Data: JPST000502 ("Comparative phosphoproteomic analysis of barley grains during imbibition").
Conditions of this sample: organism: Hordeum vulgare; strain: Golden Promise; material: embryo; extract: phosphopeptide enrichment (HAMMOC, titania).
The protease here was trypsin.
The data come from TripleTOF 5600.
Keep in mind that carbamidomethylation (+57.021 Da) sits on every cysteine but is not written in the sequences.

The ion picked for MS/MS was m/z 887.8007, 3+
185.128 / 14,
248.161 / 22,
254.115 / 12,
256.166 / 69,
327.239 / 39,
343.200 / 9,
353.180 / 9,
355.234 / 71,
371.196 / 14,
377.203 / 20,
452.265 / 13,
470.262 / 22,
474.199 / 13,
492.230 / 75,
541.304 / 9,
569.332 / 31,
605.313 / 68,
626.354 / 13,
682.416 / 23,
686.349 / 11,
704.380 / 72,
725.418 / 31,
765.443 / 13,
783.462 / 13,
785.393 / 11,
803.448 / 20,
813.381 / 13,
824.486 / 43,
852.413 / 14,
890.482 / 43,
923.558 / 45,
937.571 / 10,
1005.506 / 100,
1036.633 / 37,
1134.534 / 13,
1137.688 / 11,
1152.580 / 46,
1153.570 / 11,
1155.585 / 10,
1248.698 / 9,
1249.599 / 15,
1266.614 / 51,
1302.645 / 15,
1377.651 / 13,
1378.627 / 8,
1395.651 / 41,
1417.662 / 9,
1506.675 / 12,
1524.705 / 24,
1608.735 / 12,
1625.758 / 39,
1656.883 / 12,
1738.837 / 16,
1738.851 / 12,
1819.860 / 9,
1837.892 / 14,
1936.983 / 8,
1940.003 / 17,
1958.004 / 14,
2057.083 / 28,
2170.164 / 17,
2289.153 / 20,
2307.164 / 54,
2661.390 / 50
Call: IAAVPSSVVVLTEENFDSVVLDETK
Probability correct: 99%
Close rivals: nothing close
Modified residues: none
Theoretical neutral mass: 2660.3796 Da
Precursor mass error: +0.2 ppm
Matched intensity: 84%
Bonds covered: 20 of 24
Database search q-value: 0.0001
Observed mass: 2660.380 Da
Fragment ions: y9 at 1005.506; y4 at 492.230; y6 at 704.380; b4 at 355.234; b3 at 256.166; y5 at 605.313; y21 at 2307.164; y11 at 1266.614; parent at 2661.390; y10 at 1152.580; b10 at 923.558; b9 at 824.486; y8 at 890.482; y12 at 1395.651; a4 at 327.239; y14 at 1625.758; b11 at 1036.633; PSSVVV internal at 569.332; b8 at 725.418; b20 at 2057.083; y13 at 1524.705; PSSVV internal at 470.262; y2 at 248.161; y3 at 377.203; y7 at 803.448; y21-H2O at 2289.153; b21 at 2170.164; b19-H2O at 1940.003; y15 at 1738.837; y11-NH3 at 1249.599; y16 at 1837.892; b2 at 185.128; b19 at 1958.004; y12-H2O at 1377.651; y14^2 at 813.381; b7 at 626.354; y14-NH3 at 1608.735; b16 at 1656.883; y13-H2O at 1506.675; b12 at 1137.688; y12-NH3 at 1378.627; y17 at 1936.983